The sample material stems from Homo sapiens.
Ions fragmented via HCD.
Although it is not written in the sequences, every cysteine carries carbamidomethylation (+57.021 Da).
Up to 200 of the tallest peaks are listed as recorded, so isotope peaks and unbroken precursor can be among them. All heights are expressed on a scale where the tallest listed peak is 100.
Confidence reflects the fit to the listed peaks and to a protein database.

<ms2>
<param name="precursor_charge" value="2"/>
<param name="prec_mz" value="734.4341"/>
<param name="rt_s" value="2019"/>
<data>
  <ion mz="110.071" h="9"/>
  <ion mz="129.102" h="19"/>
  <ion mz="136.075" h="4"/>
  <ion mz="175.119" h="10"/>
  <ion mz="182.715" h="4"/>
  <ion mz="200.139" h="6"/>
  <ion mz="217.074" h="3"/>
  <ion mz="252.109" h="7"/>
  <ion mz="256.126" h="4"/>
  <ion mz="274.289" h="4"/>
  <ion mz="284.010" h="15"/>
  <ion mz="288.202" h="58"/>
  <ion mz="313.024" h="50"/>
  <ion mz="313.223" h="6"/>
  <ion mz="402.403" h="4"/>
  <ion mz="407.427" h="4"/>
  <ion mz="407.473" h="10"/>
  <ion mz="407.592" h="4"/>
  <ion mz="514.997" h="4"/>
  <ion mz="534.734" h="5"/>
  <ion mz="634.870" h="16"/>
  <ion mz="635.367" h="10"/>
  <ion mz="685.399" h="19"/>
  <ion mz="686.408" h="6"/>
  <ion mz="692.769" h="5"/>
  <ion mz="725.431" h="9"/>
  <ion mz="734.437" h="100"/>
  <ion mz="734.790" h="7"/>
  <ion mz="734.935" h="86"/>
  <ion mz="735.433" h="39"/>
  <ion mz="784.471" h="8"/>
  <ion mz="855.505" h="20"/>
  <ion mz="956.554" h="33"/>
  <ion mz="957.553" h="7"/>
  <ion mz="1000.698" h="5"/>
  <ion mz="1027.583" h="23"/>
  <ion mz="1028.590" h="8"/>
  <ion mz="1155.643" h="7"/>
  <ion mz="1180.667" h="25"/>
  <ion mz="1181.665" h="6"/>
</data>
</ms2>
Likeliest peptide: AKLQATAVGPKDLR
Confidence: secure
Alternatives: none
Chemical formula: C64H114N20O19; Calculated mass: 1466.8569 Da; Precursor error: -2.2 ppm; Bond coverage: 9 of 13; Protein match: Amyloid beta precursor protein binding family B member 1 (APBB1, O00213); Residues the ladder does not order: A1-K2, G9-D12
Peaks accounted for:
175.12	y1
200.14	b2
288.20	y2
313.22	b3
634.87	y12^2
635.37	y12^2 isotope
685.40	y6
686.41	y6 isotope
725.43	p-H2O^2
734.44	p^2
734.94	p^2 isotope
735.43	p^2 2nd isotope
784.47	y7
855.51	y8
956.55	y9
957.55	y9 isotope
1027.58	y10
1028.59	y10 isotope
1155.64	y11
1180.67	b12
1181.67	b12 isotope